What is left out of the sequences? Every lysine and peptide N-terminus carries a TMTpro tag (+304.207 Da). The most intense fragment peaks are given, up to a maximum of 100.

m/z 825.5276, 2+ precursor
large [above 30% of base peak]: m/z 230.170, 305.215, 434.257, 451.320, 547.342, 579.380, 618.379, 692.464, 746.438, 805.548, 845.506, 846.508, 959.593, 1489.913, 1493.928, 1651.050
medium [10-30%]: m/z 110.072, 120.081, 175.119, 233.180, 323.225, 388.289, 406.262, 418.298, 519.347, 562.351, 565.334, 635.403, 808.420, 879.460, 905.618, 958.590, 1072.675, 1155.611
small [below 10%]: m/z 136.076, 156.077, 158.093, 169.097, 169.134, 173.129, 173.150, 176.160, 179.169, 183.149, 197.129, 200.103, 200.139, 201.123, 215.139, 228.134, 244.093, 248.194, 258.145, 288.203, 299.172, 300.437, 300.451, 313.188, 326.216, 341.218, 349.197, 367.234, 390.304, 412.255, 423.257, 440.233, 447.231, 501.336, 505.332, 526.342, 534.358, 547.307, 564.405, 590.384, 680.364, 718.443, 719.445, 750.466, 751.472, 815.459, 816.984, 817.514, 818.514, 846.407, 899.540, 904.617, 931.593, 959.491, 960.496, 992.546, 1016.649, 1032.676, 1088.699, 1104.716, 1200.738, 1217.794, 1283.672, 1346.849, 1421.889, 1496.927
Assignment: ELAQVLLQK
How sure: 0.99
Alternatives: none close
PTMs: only the fixed ones | Elemental formula: C63[13C]14H134N14[15N]4O20 | Theoretical neutral mass: 1649.0373 Da | Intensity explained: 48% | Backbone bonds with an ion: 8 of 8 | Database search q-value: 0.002 | Order not shown by the fragments: none
Interpreted peaks: 200.103 int. AQ, 200.139 int. QV-28, 228.134 int. QV, 299.172 int. AQV, 305.215 tag ion, 313.188 int. LAQ, 341.218 int. QVL, 406.262 a1, 412.255 int. LAQV, 434.257 b1, 451.320 y1, 519.347 a2, 547.342 b2, 562.351 y2-17, 579.380 y2, 590.384 a3, 618.379 b3, 692.464 y3, 718.443 a4, 746.438 b4, 805.548 y4, 817.514 a5, 845.506 b5, 904.617 y5, 958.590 b6, 1032.676 y6

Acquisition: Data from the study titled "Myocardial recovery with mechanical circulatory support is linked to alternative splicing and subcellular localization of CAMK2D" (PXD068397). Sampled organism(s): Homo sapiens. The sample was digested using trypsin. The instrument in this experiment was Q Exactive HF-X. The software merged each recognised isotope cluster into one peak at charge 1.